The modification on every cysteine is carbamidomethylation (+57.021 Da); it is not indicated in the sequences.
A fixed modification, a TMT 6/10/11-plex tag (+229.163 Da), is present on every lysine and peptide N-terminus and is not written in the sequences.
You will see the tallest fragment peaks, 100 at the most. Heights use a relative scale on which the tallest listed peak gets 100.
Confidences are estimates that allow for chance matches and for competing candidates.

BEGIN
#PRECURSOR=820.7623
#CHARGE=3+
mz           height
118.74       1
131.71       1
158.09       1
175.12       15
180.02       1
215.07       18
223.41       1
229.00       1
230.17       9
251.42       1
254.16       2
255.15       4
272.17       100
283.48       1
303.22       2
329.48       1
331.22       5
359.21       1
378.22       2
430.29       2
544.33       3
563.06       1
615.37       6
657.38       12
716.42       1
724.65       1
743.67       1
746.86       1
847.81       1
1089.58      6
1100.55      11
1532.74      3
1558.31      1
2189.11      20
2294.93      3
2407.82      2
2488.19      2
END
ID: TVNATGSSAAPGSSDKPSDPR
Chance of being right: 90%
PTMs: only the fixed ones; Chemical formula: C96[13C]8H172N28[15N]2O38; Monoisotopic mass: 2459.2658 Da; Matched intensity: 77%; From protein: Zinc finger CCCH domain-containing protein 4 (ZC3H4, Q9UPT8); Organism: Homo sapiens; Precursor neutral mass: 2459.265 Da; Order not fixed by the main ion series: G6-A10, P11-D15, K16-D19
Labelled peaks:
y1-NH3	158.09
y1	175.12
tag ion	230.17
y2-H2O	254.16
y2-NH3	255.15
y2	272.17
a1	303.22
b1	331.22
b2	430.29
b3	544.33
b4	615.37
int(SDKP)	657.38
b5	716.42
b10	1089.58
b15	1532.74
b19	2189.11

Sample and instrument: Sample source (organism): Homo sapiens. Experimental condition: strain: iPSC line with NKX2-1 GFP and SFTPC tdTomato reporters; material: iPSC-derived alveolar epithelial type 2 cells; genotype: doxycycline-inducible KRAS G12D in AAVS1; extract: whole proteome; tmt mix: doxycycline vs vehicle. Digestion: trypsin. Acquired on Q Exactive HF-X. The software merged each recognised isotope cluster into one peak at charge 1.